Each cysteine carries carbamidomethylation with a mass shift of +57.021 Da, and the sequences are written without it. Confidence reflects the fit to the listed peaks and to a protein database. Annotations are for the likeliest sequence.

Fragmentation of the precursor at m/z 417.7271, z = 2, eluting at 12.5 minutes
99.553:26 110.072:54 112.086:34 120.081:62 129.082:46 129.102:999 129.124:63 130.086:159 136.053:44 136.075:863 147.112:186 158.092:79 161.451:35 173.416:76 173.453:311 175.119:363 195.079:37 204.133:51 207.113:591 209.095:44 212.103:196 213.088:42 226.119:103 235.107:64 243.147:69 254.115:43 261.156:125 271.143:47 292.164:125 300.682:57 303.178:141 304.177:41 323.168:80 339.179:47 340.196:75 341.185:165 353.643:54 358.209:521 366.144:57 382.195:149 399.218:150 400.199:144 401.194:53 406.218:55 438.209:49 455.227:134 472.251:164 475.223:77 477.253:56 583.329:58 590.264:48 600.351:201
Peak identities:
129.102 → y1-H2O
130.086 → y1-NH3
136.075 → Imm-Y
147.112 → y1
207.113 → a2
212.103 → internal-NP
235.107 → b2
243.147 → y2-H2O
261.156 → y2
292.164 → y5-NH3^2
300.682 → y5^2
340.196 → y3-H2O
341.185 → y3-NH3
358.209 → y3
455.227 → y4-NH3
472.251 → y4
477.253 → b4
583.329 → y5-NH3
600.351 → y5
Peptide call: AYKNPNK 98%
Mass error: +0.1 ppm | Explained intensity: 64% | Backbone bonds with an ion: 5 of 6 | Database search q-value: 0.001 | Protein match: CinA-like protein (FN1929, Q8RHR9) | Measured neutral mass: 833.440 Da | Order not fixed by the main ion series: A1-Y2

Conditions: Organism(s): Fusobacterium nucleatum subsp. nucleatum ATCC 23726. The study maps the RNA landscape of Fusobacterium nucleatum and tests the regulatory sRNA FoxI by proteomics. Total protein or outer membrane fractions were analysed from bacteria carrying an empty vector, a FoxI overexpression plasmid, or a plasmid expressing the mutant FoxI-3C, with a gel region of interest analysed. The sample: strain: ATCC 23726. Digestion protease: trypsin. Acquisition: HCD on Orbitrap Fusion.